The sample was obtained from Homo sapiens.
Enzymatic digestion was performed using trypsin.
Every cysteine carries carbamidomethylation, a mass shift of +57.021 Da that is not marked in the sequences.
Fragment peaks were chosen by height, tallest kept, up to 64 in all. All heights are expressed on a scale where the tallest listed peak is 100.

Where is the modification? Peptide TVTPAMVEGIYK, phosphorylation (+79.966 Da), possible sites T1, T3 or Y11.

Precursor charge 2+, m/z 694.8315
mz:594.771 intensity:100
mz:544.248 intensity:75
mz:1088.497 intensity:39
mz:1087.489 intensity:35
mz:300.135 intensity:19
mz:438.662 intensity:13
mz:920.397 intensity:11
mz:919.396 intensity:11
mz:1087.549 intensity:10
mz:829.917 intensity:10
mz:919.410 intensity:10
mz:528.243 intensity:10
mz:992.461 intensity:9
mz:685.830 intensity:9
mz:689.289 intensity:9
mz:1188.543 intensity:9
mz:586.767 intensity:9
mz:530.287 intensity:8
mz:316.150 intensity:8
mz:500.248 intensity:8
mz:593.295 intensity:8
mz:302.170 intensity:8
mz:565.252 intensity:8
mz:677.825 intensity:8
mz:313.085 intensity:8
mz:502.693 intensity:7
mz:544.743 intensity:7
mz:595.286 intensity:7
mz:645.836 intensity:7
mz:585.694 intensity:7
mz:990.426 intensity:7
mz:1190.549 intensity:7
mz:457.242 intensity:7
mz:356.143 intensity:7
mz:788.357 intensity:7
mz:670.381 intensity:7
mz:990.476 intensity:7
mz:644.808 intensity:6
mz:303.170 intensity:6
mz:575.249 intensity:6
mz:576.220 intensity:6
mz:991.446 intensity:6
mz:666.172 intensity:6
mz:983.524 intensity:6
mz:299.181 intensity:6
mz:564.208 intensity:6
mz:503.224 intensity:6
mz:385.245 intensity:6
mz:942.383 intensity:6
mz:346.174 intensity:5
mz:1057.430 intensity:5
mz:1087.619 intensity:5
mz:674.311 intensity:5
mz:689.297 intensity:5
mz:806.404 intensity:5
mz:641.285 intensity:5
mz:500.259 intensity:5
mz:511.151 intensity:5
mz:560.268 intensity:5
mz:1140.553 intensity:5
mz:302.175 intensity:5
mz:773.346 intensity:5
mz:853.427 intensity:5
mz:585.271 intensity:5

On the basis of y9²⁺ at 544.248, y7 at 919.396 and y9 at 1087.489, the site that fits is Y11, not T3. Y11 fits y9²⁺ at 544.248, y10²⁺ at 594.771 and y9 at 1087.489; the alternative, T1, fails to. The peptide is TVTPAMVEGIY(+79.97)K; the site is Y11.

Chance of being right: 99%
Ions assigned:
300.135,int PAM
302.170,b3
503.224,y3
528.243,int PAMVE
544.248,y9²⁺
585.271,int PAMVEG
594.771,y10²⁺
645.836,parent-H3PO4²⁺
685.830,parent-H2O²⁺
689.289,y5
788.357,y6
919.396,y7
920.397,y7 isotope
990.426,y8
1087.489,y9
1088.497,y9 isotope
1188.543,y10